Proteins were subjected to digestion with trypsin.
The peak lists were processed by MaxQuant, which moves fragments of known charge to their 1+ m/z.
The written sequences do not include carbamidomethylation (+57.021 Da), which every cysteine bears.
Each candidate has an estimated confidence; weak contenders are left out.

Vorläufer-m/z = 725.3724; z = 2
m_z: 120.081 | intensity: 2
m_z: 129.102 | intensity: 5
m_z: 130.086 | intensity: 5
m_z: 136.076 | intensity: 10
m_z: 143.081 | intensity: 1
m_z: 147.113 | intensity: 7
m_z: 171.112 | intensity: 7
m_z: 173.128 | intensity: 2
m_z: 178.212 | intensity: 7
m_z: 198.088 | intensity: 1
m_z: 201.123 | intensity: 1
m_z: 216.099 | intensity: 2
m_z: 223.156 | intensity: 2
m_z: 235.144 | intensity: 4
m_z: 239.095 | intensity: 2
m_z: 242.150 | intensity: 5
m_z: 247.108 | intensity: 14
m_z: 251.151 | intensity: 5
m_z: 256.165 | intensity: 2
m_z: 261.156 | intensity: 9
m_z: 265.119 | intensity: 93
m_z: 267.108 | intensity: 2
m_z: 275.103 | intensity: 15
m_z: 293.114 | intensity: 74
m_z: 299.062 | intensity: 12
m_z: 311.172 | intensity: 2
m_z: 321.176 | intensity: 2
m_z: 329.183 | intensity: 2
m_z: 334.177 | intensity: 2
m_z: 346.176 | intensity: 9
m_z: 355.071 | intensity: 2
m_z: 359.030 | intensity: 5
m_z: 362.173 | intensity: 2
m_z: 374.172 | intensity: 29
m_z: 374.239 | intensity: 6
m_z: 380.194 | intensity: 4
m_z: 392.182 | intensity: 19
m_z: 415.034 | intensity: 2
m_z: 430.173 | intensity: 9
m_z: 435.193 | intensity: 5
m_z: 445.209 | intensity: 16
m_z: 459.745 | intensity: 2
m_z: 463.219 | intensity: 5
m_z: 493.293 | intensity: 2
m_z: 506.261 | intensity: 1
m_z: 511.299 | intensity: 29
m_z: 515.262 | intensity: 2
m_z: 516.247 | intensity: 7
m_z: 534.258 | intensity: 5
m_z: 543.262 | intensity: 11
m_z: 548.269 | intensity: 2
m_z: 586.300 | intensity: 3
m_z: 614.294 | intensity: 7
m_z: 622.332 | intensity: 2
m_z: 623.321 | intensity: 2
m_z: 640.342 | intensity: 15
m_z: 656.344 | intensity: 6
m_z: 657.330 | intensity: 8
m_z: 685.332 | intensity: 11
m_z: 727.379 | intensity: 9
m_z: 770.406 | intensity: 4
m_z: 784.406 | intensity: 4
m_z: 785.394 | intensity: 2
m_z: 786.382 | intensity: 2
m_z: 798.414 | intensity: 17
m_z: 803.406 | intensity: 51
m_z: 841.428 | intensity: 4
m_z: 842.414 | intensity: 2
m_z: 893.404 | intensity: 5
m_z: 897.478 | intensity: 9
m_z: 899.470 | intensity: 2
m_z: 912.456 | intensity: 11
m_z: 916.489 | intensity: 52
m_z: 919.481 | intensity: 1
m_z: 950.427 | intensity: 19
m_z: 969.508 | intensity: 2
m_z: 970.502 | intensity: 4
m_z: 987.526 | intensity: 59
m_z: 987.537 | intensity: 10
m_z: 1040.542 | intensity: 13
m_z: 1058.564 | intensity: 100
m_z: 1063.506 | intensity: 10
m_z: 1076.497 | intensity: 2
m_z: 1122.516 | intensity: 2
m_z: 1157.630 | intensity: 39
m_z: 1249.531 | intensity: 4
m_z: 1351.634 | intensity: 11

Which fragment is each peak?
147.113: y1
261.156: y2
374.239: y3
511.299: y4
640.342: y5
803.406: y6
916.489: y7
987.526: y8
1058.564: y9
1157.630: y10
293.114: b2
392.182: b3
463.219: b4
534.258: b5
1076.497: b9
129.102: y1-18
130.086: y1-17
622.332: y5-18
623.321: y5-17
785.394: y6-18
786.382: y6-17
899.470: y7-17
969.508: y8-18
970.502: y8-17
275.103: b2-18
374.172: b3-18
445.209: b4-18
516.247: b5-18
265.119: a2
506.261: a5
143.081: internal AA
171.112: internal VA
223.156: internal HL-28
242.150: internal VAA
251.151: internal HL
256.165: internal AAL
267.108: internal EH
334.177: internal YVA
380.194: internal EHL
430.173: internal YEH
136.076: imm(Y)

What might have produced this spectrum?
EYVAALYEHLNK
Match probability: 0.99
Other candidates: -

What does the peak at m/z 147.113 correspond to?
The signal at m/z 147.113 is annotated y1: the last residue (K), charge 1+.